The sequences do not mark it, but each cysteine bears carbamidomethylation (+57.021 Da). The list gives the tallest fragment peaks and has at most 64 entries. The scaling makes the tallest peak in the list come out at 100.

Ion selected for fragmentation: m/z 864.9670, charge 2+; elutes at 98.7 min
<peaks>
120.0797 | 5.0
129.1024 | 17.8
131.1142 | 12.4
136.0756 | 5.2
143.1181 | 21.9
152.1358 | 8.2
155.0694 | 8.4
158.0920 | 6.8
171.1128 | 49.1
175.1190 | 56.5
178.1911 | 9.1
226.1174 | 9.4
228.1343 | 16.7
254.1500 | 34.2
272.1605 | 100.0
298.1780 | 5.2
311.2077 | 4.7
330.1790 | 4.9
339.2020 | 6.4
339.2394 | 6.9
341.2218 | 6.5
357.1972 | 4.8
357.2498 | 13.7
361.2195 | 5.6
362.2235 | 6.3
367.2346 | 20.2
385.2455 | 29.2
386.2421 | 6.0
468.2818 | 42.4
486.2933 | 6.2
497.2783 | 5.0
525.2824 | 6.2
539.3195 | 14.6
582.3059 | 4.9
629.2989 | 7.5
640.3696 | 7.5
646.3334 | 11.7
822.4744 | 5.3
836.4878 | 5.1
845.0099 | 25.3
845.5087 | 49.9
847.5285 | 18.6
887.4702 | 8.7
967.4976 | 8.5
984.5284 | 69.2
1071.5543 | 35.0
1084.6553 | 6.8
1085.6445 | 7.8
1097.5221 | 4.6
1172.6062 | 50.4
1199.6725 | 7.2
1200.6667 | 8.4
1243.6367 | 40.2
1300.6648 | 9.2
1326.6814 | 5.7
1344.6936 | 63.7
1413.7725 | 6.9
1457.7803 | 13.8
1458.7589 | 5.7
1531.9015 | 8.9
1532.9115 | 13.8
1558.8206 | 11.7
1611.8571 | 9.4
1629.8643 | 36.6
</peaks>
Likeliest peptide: (+28.03)-AATITATSPGALWGLDR - 90%
Modifications: dimethylation on the N-terminus
Calculated monoisotopic mass: 1727.9206 Da
Error: -0.7 ppm
Intensity explained: 71%
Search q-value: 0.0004
Protein: cAMP-dependent protein kinase type II-beta regulatory subunit (Prkar2b, P31324)
Protein's organism: Mus musculus
Assignments:
<peaks>
120.0797 | 5.0 [unknown]
129.1024 | 17.8 [unknown]
131.1142 | 12.4 [unknown]
136.0756 | 5.2 [unknown]
143.1181 | 21.9 [a2]
152.1358 | 8.2 [unknown]
155.0694 | 8.4 [unknown]
158.0920 | 6.8 [y1-NH3]
171.1128 | 49.1 [b2]
175.1190 | 56.5 [y1]
178.1911 | 9.1 [unknown]
226.1174 | 9.4 [internal PGA]
228.1343 | 16.7 [unknown]
254.1500 | 34.2 [b3-H2O]
272.1605 | 100.0 [b3]
298.1780 | 5.2 [unknown]
311.2077 | 4.7 [unknown]
330.1790 | 4.9 [unknown]
339.2020 | 6.4 [internal PGAL]
339.2394 | 6.9 [unknown]
341.2218 | 6.5 [unknown]
357.1972 | 4.8 [unknown]
357.2498 | 13.7 [a4]
361.2195 | 5.6 [unknown]
362.2235 | 6.3 [unknown]
367.2346 | 20.2 [b4-H2O]
385.2455 | 29.2 [b4]
386.2421 | 6.0 [unknown]
468.2818 | 42.4 [b5-H2O]
486.2933 | 6.2 [b5]
497.2783 | 5.0 [unknown]
525.2824 | 6.2 [internal PGALW]
539.3195 | 14.6 [b6-H2O]
582.3059 | 4.9 [internal PGALWG]
629.2989 | 7.5 [y5-NH3]
640.3696 | 7.5 [b7-H2O]
646.3334 | 11.7 [y5]
822.4744 | 5.3 [unknown]
836.4878 | 5.1 [unknown]
845.0099 | 25.3 [unknown]
845.5087 | 49.9 [unknown]
847.5285 | 18.6 [unknown]
887.4702 | 8.7 [y8]
967.4976 | 8.5 [y9-NH3]
984.5284 | 69.2 [y9]
1071.5543 | 35.0 [y10]
1084.6553 | 6.8 [unknown]
1085.6445 | 7.8 [unknown]
1097.5221 | 4.6 [unknown]
1172.6062 | 50.4 [y11]
1199.6725 | 7.2 [unknown]
1200.6667 | 8.4 [unknown]
1243.6367 | 40.2 [y12]
1300.6648 | 9.2 [unknown]
1326.6814 | 5.7 [unknown]
1344.6936 | 63.7 [y13]
1413.7725 | 6.9 [unknown]
1457.7803 | 13.8 [y14]
1458.7589 | 5.7 [unknown]
1531.9015 | 8.9 [unknown]
1532.9115 | 13.8 [unknown]
1558.8206 | 11.7 [y15]
1611.8571 | 9.4 [y16-H2O]
1629.8643 | 36.6 [y16]
</peaks>

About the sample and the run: Sample species: Mus musculus. The study asks which neuronal proteins are proteolytically processed during glutamate-induced excitotoxicity, using N-terminomics (TAILS) on cultured mouse cortical neurons. Untreated neurons and neurons treated with 100 µM glutamate, with or without 20 µM calpeptin, for 30 or 240 min were differentially dimethyl-labelled and combined 1:1, in three biological replicates. These runs appear to be fractions of a calpeptin plus glutamate, 240 min, replicate 3 mix. Recorded for this sample: strain: C57BL/6; material: primary cortical neurons (embryonic, 7 days in vitro); medium: neurobasal medium with B27; extract: N-terminal peptide enrichment (TAILS); fraction: fraction 1. Digestion enzyme: trypsin. Note that the data were acquired on LTQ Orbitrap with HCD fragmentation.